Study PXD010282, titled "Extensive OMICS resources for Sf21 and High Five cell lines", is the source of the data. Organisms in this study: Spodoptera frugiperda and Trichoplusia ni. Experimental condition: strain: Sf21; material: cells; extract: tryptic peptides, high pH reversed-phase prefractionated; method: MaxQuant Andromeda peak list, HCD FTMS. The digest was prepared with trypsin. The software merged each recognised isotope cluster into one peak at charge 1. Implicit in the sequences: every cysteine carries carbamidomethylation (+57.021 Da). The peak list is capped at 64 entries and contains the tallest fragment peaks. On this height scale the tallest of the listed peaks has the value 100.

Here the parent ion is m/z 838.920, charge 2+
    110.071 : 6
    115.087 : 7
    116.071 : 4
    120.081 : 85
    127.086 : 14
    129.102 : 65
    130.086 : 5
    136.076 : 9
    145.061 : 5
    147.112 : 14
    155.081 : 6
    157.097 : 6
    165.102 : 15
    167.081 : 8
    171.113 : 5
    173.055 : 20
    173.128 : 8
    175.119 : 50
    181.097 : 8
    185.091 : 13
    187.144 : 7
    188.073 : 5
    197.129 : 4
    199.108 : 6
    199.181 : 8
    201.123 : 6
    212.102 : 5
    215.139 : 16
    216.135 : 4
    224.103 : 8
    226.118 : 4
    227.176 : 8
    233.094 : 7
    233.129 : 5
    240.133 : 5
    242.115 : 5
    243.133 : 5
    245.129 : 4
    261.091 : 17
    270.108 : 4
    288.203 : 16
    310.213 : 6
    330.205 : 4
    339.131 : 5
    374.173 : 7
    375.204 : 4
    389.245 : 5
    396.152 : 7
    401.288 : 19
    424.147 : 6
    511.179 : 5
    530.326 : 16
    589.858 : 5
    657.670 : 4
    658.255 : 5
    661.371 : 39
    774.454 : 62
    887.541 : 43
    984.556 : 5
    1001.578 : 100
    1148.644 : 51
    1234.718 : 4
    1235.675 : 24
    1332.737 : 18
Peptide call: DGDGPSFNLLMELLR - confident
Elemental formula: C73H117N19O24S; Calculated mass: 1675.8240 Da; Backbone bonds with an ion: 12 of 14; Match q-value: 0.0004
Peaks accounted for: {"120.081": "F immonium", "127.086": "internal-GP-CO", "145.061": "a2", "155.081": "internal-GP", "157.097": "internal-PS-CO", "167.081": "internal-PS-H2O", "173.055": "b2", "175.119": "y1", "185.091": "internal-PS", "199.181": "internal-LL-CO", "215.139": "internal-EL-CO", "224.103": "internal-GPS-H2O", "227.176": "internal-LL", "233.094": "internal-ME-CO", "242.115": "internal-GPS", "243.133": "internal-EL", "261.091": "internal-ME", "270.108": "internal-DGP", "288.203": "y2", "374.173": "internal-LME", "375.204": "internal-FNL", "401.288": "y3", "424.147": "b5-H2O", "511.179": "b6-H2O", "530.326": "y4", "658.255": "b7-H2O", "661.371": "y5", "774.454": "y6", "887.541": "y7", "984.556": "y8-NH3", "1001.578": "y8", "1148.644": "y9", "1235.675": "y10", "1332.737": "y11"}